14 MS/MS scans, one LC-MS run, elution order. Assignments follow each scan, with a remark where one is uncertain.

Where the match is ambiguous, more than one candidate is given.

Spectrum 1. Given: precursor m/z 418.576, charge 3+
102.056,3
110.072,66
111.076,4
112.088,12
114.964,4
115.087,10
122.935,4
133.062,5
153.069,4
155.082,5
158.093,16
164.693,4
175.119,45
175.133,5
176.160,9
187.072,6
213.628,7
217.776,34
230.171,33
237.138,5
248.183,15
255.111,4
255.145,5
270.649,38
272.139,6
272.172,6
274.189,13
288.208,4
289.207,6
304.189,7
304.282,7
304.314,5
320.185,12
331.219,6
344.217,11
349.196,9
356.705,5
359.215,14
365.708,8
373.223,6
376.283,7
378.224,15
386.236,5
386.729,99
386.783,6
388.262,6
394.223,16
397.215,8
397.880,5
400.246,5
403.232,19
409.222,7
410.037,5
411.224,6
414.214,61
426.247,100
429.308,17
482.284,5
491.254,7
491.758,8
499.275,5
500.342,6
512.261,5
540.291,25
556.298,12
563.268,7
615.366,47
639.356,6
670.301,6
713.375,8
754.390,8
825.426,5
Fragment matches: 426.247 (b6²⁺); 110.072 (immonium H); 615.366 (b4); 175.119 (y1); 270.649 (y4²⁺); 230.171 (whole tag); 540.291 (y4); 403.232 (y3); 429.308 (b2); 158.093 (y1-NH3); 274.189 (y2); 112.088 (immonium R-NH3); 320.185 (y5²⁺); 754.390 (y6); 639.356 (y5); 187.072 (int(AD)); 500.342 (b3); 237.138 (int(VH)); 825.426 (y7); 111.076 (immonium H iso1); 102.056 (immonium E)
Proposed sequence: K[TMT6plex]AADVHEVR, probability 85%

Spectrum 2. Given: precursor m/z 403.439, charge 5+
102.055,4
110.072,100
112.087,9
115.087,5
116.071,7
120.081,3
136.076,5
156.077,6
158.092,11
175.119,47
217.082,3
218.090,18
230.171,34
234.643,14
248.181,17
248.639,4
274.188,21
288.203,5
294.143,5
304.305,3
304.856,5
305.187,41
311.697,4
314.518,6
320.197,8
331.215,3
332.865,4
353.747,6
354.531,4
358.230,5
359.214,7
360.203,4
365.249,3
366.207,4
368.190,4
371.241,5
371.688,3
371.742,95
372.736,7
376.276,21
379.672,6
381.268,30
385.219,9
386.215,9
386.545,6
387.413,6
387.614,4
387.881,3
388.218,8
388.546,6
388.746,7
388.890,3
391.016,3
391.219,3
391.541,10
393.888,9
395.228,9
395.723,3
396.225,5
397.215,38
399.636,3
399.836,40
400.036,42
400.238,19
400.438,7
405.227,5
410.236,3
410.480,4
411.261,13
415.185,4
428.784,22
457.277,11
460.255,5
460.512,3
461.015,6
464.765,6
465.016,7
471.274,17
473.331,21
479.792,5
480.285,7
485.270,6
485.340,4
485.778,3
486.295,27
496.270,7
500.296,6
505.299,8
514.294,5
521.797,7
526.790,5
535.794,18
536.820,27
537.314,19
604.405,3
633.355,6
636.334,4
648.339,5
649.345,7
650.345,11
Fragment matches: 110.072 (immonium H); 400.036 (precursor-NH3⁵⁺); 399.836 (precursor-H2O⁵⁺); 230.171 (whole tag); 536.820 (y7²⁺); 486.295 (y6²⁺); 428.784 (y5²⁺); 473.331 (y2); 376.276 (y1); 400.238 (precursor-NH3⁵⁺ iso1); 471.274 (b4²⁺); 248.181 (y4³⁺); 112.087 (immonium R-NH3); 400.438 (precursor-NH3⁵⁺ iso2); 521.797 (b5²⁺); 314.518 (b4³⁺); 386.545 (b6³⁺); 636.334 (b7²⁺)
Proposed sequence: [TMT6plex]-K[TMT6plex]C[Carbamidomethyl]GHTN[Deamidated]NLRPK[TMT6plex], probability 90% / [TMT6plex]-K[TMT6plex]C[Carbamidomethyl]GHTNN[Deamidated]LRPK[TMT6plex], probability 5%
The doubt is over which residue is modified.

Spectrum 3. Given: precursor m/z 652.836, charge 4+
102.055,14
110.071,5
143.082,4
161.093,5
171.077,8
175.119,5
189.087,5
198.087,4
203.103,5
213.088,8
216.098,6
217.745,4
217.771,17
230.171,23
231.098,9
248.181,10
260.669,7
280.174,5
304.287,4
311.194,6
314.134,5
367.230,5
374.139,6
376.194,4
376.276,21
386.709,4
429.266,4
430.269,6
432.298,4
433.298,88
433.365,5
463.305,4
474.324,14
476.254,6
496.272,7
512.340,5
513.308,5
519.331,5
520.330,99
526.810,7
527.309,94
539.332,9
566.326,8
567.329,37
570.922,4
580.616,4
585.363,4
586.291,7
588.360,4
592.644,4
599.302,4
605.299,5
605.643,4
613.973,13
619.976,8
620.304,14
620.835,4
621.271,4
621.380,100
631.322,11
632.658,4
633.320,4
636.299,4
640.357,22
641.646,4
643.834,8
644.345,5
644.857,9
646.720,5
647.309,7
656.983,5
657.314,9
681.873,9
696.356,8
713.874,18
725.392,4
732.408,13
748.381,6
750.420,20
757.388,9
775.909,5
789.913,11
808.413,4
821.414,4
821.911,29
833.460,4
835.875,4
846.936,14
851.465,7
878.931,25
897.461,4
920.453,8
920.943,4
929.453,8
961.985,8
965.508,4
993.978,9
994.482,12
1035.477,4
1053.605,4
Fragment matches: 621.380 (y4); 520.330 (y3); 527.309 (b5²⁺); 433.298 (y2); 567.329 (b6-NH3²⁺); 821.911 (b10²⁺); 878.931 (b11²⁺); 230.171 (whole tag); 640.357 (b7²⁺); 376.276 (y1); 750.420 (y5); 713.874 (b8²⁺); 102.055 (immonium E); 620.304 (b12³⁺ iso1); 732.408 (y5-H2O); 994.482 (b13²⁺ iso1); 231.098 (int(TE)); 993.978 (b13²⁺); 757.388 (b9²⁺); 619.976 (b12³⁺); 696.356 (b4); 171.077 (int(TS-H2O)); 213.088 (int(TE-H2O)); 929.453 (b12²⁺); 920.453 (b12-H2O²⁺); 586.291 (b11³⁺); 851.465 (y6); 496.272 (b2); 260.669 (y3²⁺); 216.098 (int(NT)); 374.139 (int(PEM[Oxidation])); 748.381 (b9-H2O²⁺); 311.194 (y4²⁺); 476.254 (b8³⁺); 189.087 (int(TS)); 367.230 (b1); 161.093 (int(TS-CO)); 110.071 (immonium H); 203.103 (int(TE-CO)); 198.087 (int(NT-H2O)); 833.460 (y6-H2O); 920.943 (b12-NH3²⁺); 1053.605 (b5); 965.508 (y7)
Proposed sequence: [TMT6plex]-HEAEK[TMT6plex]PEM[Oxidation]SENTETSGK[TMT6plex] picked at isotope +1, probability 98%

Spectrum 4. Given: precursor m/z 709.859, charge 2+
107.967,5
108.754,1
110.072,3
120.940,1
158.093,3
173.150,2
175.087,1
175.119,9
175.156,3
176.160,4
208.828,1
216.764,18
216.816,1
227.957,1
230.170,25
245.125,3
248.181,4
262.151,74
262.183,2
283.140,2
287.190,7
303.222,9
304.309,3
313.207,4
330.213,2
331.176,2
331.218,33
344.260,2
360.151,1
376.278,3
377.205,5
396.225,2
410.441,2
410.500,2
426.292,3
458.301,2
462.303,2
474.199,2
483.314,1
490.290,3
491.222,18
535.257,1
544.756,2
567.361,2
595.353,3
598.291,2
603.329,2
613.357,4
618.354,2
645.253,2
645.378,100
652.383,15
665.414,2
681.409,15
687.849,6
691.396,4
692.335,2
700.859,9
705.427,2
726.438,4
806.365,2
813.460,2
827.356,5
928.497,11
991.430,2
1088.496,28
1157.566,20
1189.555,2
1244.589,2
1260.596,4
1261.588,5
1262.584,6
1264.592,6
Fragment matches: 262.151 (y2); 331.218 (b1); 1088.496 (y10); 230.170 (whole tag); 1157.566 (b9); 491.222 (y4); 928.497 (b7); 303.222 (a1); 175.119 (y1); 700.859 (precursor-H2O²⁺); 613.357 (b4); 726.438 (b5); 245.125 (y2-NH3); 158.093 (y1-NH3); 474.199 (y4-NH3); 544.756 (y10²⁺); 1244.589 (b10); 283.140 (int(PGQ)); 806.365 (y7); 396.225 (int(PGQL)); 813.460 (b6); 360.151 (y3-NH3)
Proposed sequence: [TMT6plex]-TPGQLSDNN[Deamidated]SR, probability 99%

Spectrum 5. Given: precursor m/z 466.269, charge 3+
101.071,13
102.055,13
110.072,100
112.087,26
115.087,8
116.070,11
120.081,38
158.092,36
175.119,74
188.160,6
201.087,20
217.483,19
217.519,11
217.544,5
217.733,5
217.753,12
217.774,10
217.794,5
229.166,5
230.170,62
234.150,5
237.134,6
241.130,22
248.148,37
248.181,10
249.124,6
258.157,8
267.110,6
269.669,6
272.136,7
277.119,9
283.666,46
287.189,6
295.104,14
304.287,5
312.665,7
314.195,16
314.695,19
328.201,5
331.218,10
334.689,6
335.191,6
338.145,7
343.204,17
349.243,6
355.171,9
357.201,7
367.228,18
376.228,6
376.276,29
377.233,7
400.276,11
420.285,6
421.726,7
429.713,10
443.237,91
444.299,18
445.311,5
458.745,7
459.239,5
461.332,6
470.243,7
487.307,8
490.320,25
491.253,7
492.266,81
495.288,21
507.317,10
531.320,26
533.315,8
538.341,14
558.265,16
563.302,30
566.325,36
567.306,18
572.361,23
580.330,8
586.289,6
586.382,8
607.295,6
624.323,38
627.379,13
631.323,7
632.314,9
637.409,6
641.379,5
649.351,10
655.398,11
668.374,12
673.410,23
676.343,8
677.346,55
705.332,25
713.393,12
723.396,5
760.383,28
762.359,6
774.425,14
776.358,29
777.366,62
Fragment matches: 110.072 (immonium H); 175.119 (y1); 230.170 (whole tag); 624.323 (y6); 158.092 (y1-NH3); 112.087 (immonium R-NH3); 673.410 (b4); 572.361 (b3); 567.306 (y5); 444.299 (b2); 101.071 (immonium Q); 655.398 (b4-H2O); 331.218 (b1); 470.243 (y4); 312.665 (y6²⁺); 607.295 (y6-NH3); 723.396 (y7)
Proposed sequence: [TMT6plex]-TLQTVGPSHAR picked at isotope +1, probability 99%

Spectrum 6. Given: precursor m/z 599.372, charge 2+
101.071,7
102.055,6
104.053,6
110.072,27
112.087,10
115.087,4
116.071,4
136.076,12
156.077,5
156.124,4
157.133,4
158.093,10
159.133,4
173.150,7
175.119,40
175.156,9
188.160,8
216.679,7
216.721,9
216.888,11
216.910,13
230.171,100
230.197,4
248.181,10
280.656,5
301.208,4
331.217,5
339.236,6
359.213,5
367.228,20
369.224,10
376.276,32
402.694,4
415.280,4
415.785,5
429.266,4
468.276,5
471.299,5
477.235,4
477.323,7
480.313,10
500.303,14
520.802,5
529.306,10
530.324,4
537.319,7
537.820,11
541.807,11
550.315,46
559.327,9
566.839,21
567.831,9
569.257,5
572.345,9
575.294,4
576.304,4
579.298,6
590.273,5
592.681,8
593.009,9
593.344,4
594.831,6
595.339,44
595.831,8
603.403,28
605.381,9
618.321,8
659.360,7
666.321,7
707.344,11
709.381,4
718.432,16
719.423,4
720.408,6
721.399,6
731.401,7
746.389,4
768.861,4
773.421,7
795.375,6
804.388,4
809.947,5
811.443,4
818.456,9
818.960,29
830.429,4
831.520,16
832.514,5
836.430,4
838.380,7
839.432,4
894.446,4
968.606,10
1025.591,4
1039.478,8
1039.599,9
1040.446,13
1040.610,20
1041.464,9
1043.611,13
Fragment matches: 230.171 (whole tag); 595.339 (b3); 376.276 (y1); 603.403 (y4); 110.072 (immonium H); 367.228 (b1); 831.520 (y6); 718.432 (y5); 480.313 (b2); 339.236 (a1); 709.381 (b5)
Proposed sequence: [TMT6plex]-HLN[Deamidated]GGIK[TMT6plex], probability 98%

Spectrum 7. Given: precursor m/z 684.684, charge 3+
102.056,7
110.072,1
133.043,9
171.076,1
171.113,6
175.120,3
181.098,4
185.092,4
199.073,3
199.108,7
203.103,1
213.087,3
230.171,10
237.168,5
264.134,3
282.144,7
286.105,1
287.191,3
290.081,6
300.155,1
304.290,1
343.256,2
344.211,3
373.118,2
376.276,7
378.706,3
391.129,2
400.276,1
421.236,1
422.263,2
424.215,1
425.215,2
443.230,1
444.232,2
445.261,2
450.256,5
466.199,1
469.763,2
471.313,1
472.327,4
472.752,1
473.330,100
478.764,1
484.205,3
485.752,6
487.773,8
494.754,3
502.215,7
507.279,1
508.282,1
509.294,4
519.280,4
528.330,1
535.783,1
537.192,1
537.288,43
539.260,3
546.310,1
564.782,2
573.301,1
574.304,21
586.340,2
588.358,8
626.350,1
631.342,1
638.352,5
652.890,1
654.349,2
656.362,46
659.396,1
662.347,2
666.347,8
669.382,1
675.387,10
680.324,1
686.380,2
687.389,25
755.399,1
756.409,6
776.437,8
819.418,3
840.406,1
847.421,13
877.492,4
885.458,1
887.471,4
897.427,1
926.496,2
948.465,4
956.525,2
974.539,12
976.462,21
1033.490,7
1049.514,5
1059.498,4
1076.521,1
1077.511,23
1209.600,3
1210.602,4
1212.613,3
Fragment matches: 473.330 (y2); 687.389 (b4); 1077.511 (b7); 976.462 (b6); 574.304 (b3); 847.421 (b5); 974.539 (y7); 675.387 (y4); 230.171 (whole tag); 133.043 (immonium C(cam)); 776.437 (y5); 487.773 (y7²⁺); 588.358 (y3); 199.108 (int(TP)); 282.144 (int(TPT-H2O)); 376.276 (y1); 502.215 (int(PTTSD)); 102.056 (immonium E); 171.113 (int(TP-CO)); 290.081 (int(C[Carbamidomethyl]E)); 1049.514 (a7); 237.168 (y2²⁺); 1059.498 (b7-H2O); 181.098 (int(TP-H2O)); 877.492 (y6); 948.465 (a6); 185.092 (int(DP-CO)); 344.211 (b1); 213.087 (int(DP)); 391.129 (int(C[Carbamidomethyl]ET)); 956.525 (y7-H2O); 445.261 (b2); 373.118 (int(C[Carbamidomethyl]ET-H2O)); 203.103 (int(TT)); 546.310 (a3); 300.155 (int(TPT)); 669.382 (b4-H2O); 478.764 (y7-H2O²⁺); 659.396 (a4)
Proposed sequence: [TMT6plex]-NTELC[Carbamidomethyl]ETPTTSDPK[TMT6plex] picked at isotope +1, probability 99%

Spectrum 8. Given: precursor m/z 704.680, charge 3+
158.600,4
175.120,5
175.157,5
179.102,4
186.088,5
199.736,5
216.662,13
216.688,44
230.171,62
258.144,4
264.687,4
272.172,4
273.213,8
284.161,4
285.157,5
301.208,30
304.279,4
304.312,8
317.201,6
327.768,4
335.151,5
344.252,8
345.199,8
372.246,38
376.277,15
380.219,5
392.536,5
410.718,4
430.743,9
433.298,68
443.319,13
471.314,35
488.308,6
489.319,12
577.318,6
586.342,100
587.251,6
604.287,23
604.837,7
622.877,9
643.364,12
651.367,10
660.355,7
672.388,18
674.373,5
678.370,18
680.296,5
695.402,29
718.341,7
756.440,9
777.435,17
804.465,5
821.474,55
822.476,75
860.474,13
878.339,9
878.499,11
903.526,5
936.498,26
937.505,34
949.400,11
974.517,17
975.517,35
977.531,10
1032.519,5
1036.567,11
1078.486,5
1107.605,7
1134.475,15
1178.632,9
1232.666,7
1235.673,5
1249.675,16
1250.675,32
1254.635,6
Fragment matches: 230.171 (whole tag); 604.287 (y5); 678.370 (b4); 777.435 (b5); 1134.475 (y10); 860.474 (b6-H2O); 878.499 (b6); 949.400 (y8); 977.531 (b7); 718.341 (y6); 660.355 (b4-H2O); 587.251 (y5-NH3); 317.201 (b1); 577.318 (b3); 175.120 (y1); 335.151 (y2)
Proposed sequence: [TMT6plex]-SPYTVTVGQAC[Carbamidomethyl]NPTAC[Carbamidomethyl]R picked at isotope +1, probability 90%

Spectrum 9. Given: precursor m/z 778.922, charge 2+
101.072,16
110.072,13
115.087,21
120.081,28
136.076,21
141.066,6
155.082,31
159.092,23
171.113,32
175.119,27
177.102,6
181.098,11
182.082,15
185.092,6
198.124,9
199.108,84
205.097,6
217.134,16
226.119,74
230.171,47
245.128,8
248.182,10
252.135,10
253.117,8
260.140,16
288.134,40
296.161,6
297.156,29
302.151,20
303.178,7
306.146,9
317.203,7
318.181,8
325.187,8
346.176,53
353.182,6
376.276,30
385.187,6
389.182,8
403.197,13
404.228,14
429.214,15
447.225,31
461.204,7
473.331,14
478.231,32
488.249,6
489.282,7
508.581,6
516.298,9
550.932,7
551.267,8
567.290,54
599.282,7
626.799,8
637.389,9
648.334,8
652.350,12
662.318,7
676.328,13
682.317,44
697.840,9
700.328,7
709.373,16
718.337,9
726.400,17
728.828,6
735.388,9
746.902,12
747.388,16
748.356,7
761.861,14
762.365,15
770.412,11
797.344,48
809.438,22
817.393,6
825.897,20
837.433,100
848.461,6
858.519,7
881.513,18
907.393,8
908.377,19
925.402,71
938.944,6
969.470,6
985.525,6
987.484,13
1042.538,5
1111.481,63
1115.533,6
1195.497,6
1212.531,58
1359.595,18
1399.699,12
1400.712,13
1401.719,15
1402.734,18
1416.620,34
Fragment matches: 230.171 (whole tag); 376.276 (y1); 120.081 (immonium F); 881.513 (y6); 101.072 (immonium Q); 676.328 (b4); 770.412 (precursor-NH3²⁺); 637.389 (y4); 516.298 (b3); 648.334 (a4); 317.203 (b1)
Proposed sequence: [TMT6plex]-SAQC[Carbamidomethyl]PFGGFK[TMT6plex], probability 55%

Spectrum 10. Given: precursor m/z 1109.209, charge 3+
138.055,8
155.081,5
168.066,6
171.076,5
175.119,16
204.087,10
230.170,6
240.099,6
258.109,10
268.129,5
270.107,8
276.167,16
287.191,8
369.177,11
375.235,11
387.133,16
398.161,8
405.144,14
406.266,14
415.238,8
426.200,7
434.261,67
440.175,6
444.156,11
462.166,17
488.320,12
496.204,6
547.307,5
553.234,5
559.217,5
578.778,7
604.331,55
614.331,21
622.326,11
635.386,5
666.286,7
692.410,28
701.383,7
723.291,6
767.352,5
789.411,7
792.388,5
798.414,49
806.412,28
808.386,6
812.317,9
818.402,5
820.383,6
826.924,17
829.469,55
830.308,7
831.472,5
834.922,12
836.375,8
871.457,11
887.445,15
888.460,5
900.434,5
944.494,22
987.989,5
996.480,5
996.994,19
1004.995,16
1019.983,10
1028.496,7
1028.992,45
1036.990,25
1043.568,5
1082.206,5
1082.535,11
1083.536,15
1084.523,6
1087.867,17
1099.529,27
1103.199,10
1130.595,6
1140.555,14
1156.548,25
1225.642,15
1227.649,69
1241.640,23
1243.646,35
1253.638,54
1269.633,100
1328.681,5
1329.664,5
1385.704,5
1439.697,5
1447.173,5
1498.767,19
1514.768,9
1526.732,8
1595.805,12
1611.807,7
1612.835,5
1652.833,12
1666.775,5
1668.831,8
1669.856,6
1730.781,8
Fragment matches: 1269.633 (b11); 1227.649 (y11); 434.261 (b2); 829.469 (y7); 604.331 (b4); 798.414 (y15²⁺); 1028.992 (y20²⁺); 692.410 (y6); 1099.529 (b9); 1156.548 (b10); 1241.640 (a11); 944.494 (y8); 614.331 (y11²⁺); 996.994 (y20-CH4SO²⁺); 1498.767 (y14); 462.166 (int(P[Oxidation]GSM[Oxidation]G)); 1087.867 (precursor-CH4SO³⁺); 826.924 (y16²⁺); 175.119 (y1); 276.167 (y2); 406.266 (a2); 405.144 (int(P[Oxidation]GSM[Oxidation])); 488.320 (y4); 1652.833 (y16); 1595.805 (y15); 375.235 (y3); 871.457 (b7); 369.177 (int(PP[Oxidation]GT)); 1103.199 (precursor-H2O³⁺); 1019.983 (y20-H2O²⁺); 258.109 (int(P[Oxidation]GS)); 1730.781 (b16); 1526.732 (b14); 415.238 (y7²⁺); 287.191 (b1); 701.383 (b5); 789.411 (y15-H2O²⁺); 230.170 (whole tag); 240.099 (int(P[Oxidation]GS-H2O)); 496.204 (int(PP[Oxidation]GP[Oxidation]D)); 1130.595 (y10); 171.076 (int(P[Oxidation]G)); 268.129 (int(P[Oxidation]GP)); 547.307 (b3); 1043.568 (y9); 635.386 (y5); 900.434 (y17²⁺); 559.217 (int(P[Oxidation]GSM[Oxidation]GP)); 155.081 (int(GP)); 818.402 (y16-NH3²⁺); 1439.697 (b13)
Proposed sequence: [TMT6plex]-GFP[Oxidation]GPP[Oxidation]GP[Oxidation]DGLP[Oxidation]GSM[Oxidation]GPP[Oxidation]GTPSVDHGFLVTR, probability 45% / [TMT6plex]-GFP[Oxidation]GP[Oxidation]P[Oxidation]GPDGLP[Oxidation]GSM[Oxidation]GPP[Oxidation]GTPSVDHGFLVTR, probability 20% / [TMT6plex]-GFP[Oxidation]GP[Oxidation]P[Oxidation]GPDGLP[Oxidation]GSMGP[Oxidation]P[Oxidation]GTPSVDHGFLVTR, probability 10%
The doubt is over which residue is modified.

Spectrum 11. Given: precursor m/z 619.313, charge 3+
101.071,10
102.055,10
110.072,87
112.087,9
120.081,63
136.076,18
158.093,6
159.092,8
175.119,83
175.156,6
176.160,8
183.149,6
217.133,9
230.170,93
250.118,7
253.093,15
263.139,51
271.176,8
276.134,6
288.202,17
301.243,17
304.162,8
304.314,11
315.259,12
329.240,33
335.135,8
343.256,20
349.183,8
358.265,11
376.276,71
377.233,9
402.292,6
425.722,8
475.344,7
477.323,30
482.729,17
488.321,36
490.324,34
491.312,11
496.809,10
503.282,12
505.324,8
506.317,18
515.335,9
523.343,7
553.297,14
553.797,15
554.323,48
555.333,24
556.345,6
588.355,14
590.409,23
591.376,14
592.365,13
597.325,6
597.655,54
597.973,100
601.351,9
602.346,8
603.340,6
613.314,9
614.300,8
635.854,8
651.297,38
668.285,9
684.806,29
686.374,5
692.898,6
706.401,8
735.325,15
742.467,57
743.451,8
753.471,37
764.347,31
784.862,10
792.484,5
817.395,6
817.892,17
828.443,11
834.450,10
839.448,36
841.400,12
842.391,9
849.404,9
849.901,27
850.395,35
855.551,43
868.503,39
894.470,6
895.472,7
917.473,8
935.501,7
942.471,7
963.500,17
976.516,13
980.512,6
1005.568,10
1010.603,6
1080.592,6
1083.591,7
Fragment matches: 230.170 (whole tag); 175.119 (y1); 651.297 (y11²⁺); 488.321 (y4); 329.240 (b1); 764.347 (y13²⁺); 555.333 (b3); 301.243 (a1); 288.202 (y2); 102.055 (immonium E); 112.087 (immonium R-NH3); 613.314 (precursor-H2O³⁺); 271.176 (y2-NH3); 304.162 (y5-H2O²⁺); 159.092 (immonium W); 158.093 (y1-NH3)
Proposed sequence: [TMT6plex]-VPEANSSWMDTVIR, carrying a sodium ion in place of a proton (+21.982 Da) at an undetermined site, probability 35%

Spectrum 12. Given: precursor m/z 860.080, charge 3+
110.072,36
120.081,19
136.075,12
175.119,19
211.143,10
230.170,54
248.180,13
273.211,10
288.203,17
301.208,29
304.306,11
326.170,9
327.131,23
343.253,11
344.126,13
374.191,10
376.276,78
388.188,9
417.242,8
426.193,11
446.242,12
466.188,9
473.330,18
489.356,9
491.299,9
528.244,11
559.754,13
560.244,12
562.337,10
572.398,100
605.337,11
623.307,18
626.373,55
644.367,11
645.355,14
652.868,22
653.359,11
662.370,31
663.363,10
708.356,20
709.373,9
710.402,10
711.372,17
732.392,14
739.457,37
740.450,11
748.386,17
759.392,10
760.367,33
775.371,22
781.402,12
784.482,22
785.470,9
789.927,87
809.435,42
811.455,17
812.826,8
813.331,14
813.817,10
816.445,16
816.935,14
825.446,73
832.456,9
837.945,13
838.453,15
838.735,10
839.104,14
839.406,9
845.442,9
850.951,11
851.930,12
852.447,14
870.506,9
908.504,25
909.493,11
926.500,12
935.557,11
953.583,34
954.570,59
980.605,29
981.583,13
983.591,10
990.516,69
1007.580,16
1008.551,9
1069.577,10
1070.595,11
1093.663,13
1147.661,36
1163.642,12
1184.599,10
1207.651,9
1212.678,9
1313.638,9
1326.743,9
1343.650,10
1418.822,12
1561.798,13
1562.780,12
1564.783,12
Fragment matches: 954.570 (y8); 230.170 (whole tag); 110.072 (immonium H); 775.371 (b4); 120.081 (immonium F); 175.119 (y1); 711.372 (b4-CH4SO); 288.203 (y2); 645.355 (y5); 813.331 (b11²⁺ iso1); 559.754 (b7²⁺); 1184.599 (y10); 838.735 (precursor-CH4SO³⁺); 1069.577 (y9); 1313.638 (y11); 388.188 (b4²⁺); 417.242 (y3); 812.826 (b11²⁺)
Proposed sequence: [TMT6plex]-NM[Oxidation]FHPMDFEDDPLVLN[Deamidated]EIR, probability 65%

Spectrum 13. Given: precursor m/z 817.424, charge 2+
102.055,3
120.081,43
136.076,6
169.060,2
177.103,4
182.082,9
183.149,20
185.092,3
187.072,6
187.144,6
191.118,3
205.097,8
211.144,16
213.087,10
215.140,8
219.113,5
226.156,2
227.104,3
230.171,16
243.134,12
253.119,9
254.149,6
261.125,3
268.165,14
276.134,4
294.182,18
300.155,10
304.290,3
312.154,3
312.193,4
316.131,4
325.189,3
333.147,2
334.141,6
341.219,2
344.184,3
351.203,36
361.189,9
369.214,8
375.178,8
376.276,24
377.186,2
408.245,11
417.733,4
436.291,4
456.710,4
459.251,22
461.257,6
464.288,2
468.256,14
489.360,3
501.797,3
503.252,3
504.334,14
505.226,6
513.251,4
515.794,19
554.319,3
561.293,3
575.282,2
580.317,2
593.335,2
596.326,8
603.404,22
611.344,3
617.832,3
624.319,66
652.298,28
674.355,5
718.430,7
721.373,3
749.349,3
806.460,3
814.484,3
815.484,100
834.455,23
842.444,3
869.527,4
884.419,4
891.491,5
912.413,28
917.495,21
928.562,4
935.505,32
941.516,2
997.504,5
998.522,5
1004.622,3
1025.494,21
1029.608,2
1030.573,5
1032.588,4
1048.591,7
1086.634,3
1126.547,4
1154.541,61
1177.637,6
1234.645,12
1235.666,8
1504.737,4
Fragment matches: 624.319 (b4); 120.081 (immonium F); 935.505 (b7); 834.455 (b6); 917.495 (b7-H2O); 294.182 (int(PLT-H2O)); 230.171 (whole tag); 1234.645 (b10); 300.155 (int(IEG)); 182.082 (y1); 253.119 (y2); 596.326 (a4); 1048.591 (b8); 136.076 (immonium Y); 1177.637 (b9); 461.257 (b3); 334.141 (int(EGF)); 1030.573 (b8-H2O); 276.134 (int(GFA)); 312.193 (int(PLT)); 316.131 (int(EGF-H2O)); 554.319 (int(PLTIE)); 721.373 (b5); 102.055 (immonium E); 344.184 (int(TIE)); 806.460 (a6); 611.344 (int(PLTIEG))
Proposed sequence: [TMT6plex]-SSGYPLTIEGFAY, probability 99%

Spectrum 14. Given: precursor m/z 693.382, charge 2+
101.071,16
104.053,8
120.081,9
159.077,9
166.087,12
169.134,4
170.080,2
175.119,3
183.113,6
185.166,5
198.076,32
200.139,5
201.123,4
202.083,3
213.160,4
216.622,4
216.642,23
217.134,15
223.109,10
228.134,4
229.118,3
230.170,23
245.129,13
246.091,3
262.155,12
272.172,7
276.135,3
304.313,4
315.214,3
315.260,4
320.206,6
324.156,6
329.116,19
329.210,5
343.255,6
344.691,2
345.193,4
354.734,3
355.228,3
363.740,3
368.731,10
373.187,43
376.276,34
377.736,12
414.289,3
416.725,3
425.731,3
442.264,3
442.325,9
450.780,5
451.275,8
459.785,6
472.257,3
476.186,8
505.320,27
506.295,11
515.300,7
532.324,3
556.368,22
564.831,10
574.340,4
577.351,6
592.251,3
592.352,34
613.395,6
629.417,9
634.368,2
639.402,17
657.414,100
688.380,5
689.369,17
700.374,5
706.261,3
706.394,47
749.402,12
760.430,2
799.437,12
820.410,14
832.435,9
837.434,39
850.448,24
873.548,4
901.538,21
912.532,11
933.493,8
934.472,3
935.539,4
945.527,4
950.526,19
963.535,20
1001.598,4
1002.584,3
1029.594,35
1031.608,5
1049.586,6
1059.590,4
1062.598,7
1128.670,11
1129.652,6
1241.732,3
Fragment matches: 850.448 (b6); 230.170 (whole tag); 963.535 (b7); 749.402 (b5); 166.087 (y1); 223.109 (y2); 120.081 (immonium F); 832.435 (b6-H2O); 1062.598 (b8); 324.156 (y3); 577.351 (b3); 935.539 (a7); 945.527 (b7-H2O); 414.289 (b2); 634.368 (b4)
Proposed sequence: [TMT6plex]-ALYGDTLVTGF, probability 90%

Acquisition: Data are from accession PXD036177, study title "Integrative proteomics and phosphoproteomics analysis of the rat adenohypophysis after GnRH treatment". Sample organism: Rattus norvegicus. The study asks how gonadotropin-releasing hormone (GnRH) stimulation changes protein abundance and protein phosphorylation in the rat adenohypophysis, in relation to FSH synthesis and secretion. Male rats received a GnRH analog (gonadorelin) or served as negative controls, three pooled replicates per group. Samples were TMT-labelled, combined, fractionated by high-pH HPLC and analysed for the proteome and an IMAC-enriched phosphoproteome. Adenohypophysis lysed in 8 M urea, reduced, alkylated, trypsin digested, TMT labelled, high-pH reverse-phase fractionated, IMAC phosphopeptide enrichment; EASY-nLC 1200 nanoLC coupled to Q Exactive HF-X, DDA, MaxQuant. Recorded for this sample: material: adenohypophysis; multiplexed conditions: negative control and GnRH (gonadorelin) treated. Digestion was done with trypsin. Fragmentation = HCD.